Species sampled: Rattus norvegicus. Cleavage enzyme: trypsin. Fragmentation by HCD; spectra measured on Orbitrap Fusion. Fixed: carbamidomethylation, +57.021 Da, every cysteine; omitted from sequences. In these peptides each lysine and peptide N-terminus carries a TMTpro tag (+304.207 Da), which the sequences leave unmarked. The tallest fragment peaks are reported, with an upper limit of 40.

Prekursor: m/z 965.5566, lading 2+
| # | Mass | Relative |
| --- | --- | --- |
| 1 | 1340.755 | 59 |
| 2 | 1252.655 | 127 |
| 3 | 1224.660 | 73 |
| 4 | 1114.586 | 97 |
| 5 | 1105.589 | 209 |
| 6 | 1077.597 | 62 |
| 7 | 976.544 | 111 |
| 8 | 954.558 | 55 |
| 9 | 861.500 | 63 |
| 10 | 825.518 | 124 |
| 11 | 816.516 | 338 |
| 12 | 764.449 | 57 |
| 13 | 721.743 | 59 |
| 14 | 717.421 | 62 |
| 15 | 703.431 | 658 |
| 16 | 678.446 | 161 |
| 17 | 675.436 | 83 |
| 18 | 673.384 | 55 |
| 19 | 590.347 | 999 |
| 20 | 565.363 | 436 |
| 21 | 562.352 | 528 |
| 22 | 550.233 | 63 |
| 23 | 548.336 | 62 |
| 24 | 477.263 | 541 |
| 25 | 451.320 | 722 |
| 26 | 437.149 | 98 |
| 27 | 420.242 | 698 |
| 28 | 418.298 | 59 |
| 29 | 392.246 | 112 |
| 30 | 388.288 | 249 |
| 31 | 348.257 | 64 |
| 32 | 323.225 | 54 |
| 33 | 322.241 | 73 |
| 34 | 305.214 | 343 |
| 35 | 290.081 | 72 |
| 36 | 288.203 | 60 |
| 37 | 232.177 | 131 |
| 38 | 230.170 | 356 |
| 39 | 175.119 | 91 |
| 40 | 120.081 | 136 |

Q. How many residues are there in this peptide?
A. 11 amino acid residues.

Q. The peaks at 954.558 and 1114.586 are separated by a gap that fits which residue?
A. A difference of 160.028 is observed; it matches cysteine (C) with carbamidomethylation, residue mass 160.031.

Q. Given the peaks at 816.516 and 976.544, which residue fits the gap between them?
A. Gap of 160.028 observed, consistent with residue mass 160.031 for cysteine (C) with carbamidomethylation.

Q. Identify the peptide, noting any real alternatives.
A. DGIILCEFINK
P(correct): 99%

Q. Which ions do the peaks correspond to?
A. 451.32 -> y(1); 565.36 -> y(2); 678.45 -> y(3); 825.52 -> y(4); 954.56 -> y(5); 1114.59 -> y(6); 1340.76 -> y(8); 420.24 -> b(1); 477.26 -> b(2); 590.35 -> b(3); 703.43 -> b(4); 816.52 -> b(5); 976.54 -> b(6); 1105.59 -> b(7); 1252.66 -> b(8); 548.34 -> y(2)-NH3; 392.25 -> a(1); 562.35 -> a(3); 675.44 -> a(4); 1077.60 -> a(7); 1224.66 -> a(8); 290.08 -> int(CE); 437.15 -> int(CEF); 550.23 -> int(LCEF); 120.08 -> F immonium; 305.21 -> whole tag

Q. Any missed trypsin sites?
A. Zero missed sites.

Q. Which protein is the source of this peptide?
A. Calponin-1 (Cnn1, Q08290), residues 56 to 66.

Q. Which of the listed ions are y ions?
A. y1, y2, y3, y4, y5, y6 and y8.